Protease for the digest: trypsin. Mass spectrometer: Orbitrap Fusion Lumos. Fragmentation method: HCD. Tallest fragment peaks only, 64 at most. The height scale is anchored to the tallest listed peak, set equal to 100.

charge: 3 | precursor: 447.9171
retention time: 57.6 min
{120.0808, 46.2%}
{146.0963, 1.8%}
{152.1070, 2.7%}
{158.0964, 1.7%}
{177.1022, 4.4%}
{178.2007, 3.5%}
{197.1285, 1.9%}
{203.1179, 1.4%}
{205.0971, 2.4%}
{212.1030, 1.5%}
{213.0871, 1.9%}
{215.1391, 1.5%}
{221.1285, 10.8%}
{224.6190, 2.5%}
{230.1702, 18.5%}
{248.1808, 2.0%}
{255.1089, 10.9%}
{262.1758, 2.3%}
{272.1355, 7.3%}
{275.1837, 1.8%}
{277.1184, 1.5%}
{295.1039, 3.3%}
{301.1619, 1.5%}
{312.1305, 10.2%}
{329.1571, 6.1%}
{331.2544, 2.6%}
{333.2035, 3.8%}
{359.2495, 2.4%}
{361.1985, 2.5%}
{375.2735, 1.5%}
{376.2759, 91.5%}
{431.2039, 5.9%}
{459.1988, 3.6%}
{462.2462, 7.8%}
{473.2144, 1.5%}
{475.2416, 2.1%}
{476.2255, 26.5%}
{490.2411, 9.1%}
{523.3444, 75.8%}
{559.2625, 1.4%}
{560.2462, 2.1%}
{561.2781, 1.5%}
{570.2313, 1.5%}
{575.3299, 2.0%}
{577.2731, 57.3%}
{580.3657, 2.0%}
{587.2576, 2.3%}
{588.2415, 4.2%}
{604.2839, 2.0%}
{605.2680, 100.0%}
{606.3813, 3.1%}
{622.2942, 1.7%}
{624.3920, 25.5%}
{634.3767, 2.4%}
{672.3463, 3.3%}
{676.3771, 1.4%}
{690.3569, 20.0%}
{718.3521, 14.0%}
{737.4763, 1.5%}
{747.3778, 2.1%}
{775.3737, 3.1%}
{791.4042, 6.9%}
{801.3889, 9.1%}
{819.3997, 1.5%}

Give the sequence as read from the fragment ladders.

Taking the precursor at m/z 447.9171 with its charge of 3+, we get a neutral mass of 1340.729 Da.

y series (read from the C-terminus; start 19.018, water plus a proton):
y1 376.2759: +357.2581 = K(+229.16)
y2 523.3444: +147.0685 = F
y3 624.3920: +101.0476 = T
y4 737.4763: +113.0843 = L/I
From the last y ion to the whole peptide (MH+): 604.26 = a stretch of undetermined residues

With a proton (1.007) as the starting point, the b ladder from the N-terminus reads:
b2 272.1355: +271.1282 = a mass that would fit D + R
b3 329.1571: +57.0216 = G
b4 476.2255: +147.0684 = F
b5 605.2680: +129.0425 = E
b6 718.3521: +113.0841 = L/I
b7 819.3997: +101.0476 = T
From the final b ion to the full peptide (MH+, water subtracted): 504.33 = a mass that would fit F + K(+229.16)

These singly charged ions give only part of the sequence: (271.1282 Da)GFELTFK[TMT6plex]. Mass does not tell L from I, so L stands for either.

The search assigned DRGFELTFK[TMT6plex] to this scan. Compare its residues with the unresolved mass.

Gap 271.1282 -> DR (271.128)
The peptide's calculated mass is 1340.729 Da.

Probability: 99%
Peak labels: 120.0808 [immonium F], 177.1022 [int GF-CO], 197.1285 [int LT-H2O], 205.0971 [int GF], 215.1391 [int LT], 230.1702 [intact tag], 255.1089 [b2-NH3], 262.1758 [y2++], 272.1355 [b2], 277.1184 [int FE], 301.1619 [a3], 312.1305 [b3-NH3], 329.1571 [b3], 359.2495 [y1-NH3], 361.1985 [int RGF], 376.2759 [y1], 459.1988 [b4-NH3], 476.2255 [b4], 490.2411 [int RGFE], 523.3444 [y2], 577.2731 [a5], 587.2576 [b5-H2O], 588.2415 [b5-NH3], 605.2680 [b5], 606.3813 [y3-H2O], 624.3920 [y3], 690.3569 [a6], 718.3521 [b6], 737.4763 [y4], 791.4042 [a7], 801.3889 [b7-H2O], 819.3997 [b7]